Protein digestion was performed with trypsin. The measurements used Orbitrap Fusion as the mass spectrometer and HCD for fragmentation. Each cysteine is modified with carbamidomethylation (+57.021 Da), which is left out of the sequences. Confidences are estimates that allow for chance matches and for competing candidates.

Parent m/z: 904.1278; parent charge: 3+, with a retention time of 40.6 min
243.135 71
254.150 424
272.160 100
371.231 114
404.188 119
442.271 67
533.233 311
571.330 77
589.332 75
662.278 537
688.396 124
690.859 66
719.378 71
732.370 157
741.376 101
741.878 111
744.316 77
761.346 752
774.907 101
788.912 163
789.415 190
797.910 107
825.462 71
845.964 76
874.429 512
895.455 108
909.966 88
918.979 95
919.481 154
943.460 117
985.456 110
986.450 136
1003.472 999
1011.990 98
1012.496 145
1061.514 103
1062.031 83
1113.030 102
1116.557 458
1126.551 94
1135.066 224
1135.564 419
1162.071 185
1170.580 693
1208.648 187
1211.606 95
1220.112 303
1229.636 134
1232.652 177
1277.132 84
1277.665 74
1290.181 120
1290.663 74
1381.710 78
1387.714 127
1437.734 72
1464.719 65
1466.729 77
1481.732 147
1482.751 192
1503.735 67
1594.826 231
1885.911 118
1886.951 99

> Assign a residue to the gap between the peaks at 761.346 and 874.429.
That is a gap of 113.083, so it matches leucine or isoleucine (L/I) (residue mass 113.084).

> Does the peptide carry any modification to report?
Yes, it bears deamidation on N13.

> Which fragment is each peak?
404.188 [y3], 533.233 [y4], 662.278 [y5], 761.346 [y6], 874.429 [y7], 1003.472 [y8], 1116.557 [y9], 1229.636 [y10], 1387.714 [y12], 1885.911 [y17], 943.460 [y17(2+)], 1011.990 [y18(2+)], 1061.514 [y19(2+)], 1135.066 [y20(2+)], 1170.580 [y21(2+)], 1220.112 [y22(2+)], 272.160 [b3], 371.231 [b4], 442.271 [b5], 589.332 [b6], 688.396 [b7], 825.462 [b8], 1208.648 [b12], 690.859 [b14(2+)], 1481.732 [b15], 741.376 [b15(2+)], 1594.826 [b16], 797.910 [b16(2+)], 918.979 [b18(2+)], 744.316 [y6-17], 985.456 [y8-18], 986.450 [y8-17], 1126.551 [y20-17(2+)], 1162.071 [y21-17(2+)], 254.150 [b3-18], 571.330 [b6-18], 1464.719 [b15-17], 732.370 [b15-18(2+)], 788.912 [b16-18(2+)], 789.415 [b16-17(2+)], 909.966 [b18-18(2+)], 243.135 [int IE], 741.878 [b15(2+) 13C], 919.481 [b18(2+) 13C], 1012.496 [y18(2+) 13C], 1135.564 [y20(2+) 13C]

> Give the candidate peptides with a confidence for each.
1. GTLVAFVHPQSAN[Deamidated]GTLIELVEERDN	95%

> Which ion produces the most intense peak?
m/z 1003.472 is assigned as y8, that is, the last 8 residues (ELVEERDN), charge 1+.

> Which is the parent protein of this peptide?
VOC domain-containing protein (FEAC_16490, A0A0D8FUD0), residues 111 to 135.

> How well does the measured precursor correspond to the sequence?
The calculated value is m/z 904.1276, and the resulting error is +0.2 ppm.

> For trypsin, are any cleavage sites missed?
The number of missed sites is 1: after R23.